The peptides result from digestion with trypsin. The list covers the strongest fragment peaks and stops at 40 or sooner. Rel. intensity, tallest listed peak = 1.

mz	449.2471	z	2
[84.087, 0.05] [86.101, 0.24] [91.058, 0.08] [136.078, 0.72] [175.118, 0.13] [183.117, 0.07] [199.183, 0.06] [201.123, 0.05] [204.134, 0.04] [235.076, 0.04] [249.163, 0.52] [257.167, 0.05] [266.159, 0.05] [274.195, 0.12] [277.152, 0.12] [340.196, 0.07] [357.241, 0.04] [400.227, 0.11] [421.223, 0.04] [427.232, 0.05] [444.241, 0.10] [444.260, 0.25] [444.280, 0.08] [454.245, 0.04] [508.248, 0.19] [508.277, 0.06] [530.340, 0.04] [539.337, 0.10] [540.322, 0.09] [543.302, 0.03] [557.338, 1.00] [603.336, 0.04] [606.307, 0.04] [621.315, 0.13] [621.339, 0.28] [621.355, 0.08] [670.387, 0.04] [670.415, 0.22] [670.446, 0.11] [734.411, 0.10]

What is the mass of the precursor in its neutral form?
Using (m/z − 1.00728) × 2, the mass is 896.480 Da.

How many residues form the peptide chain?
It contains 7 residues.

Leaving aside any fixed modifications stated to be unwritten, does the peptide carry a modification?
Yes, this peptide carries oxidation on M5.

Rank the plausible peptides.
YLISM[+15.9949]VR (0.99)

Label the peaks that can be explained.
557.338 -> y5-CH4SO, 136.078 -> Imm-Y, 249.163 -> a2, 621.339 -> y5, 508.248 -> y4, 175.118 -> y1, 277.152 -> b2, 734.411 -> y6, 421.223 -> y3, 603.336 -> y5-H2O, 606.307 -> b5-H2O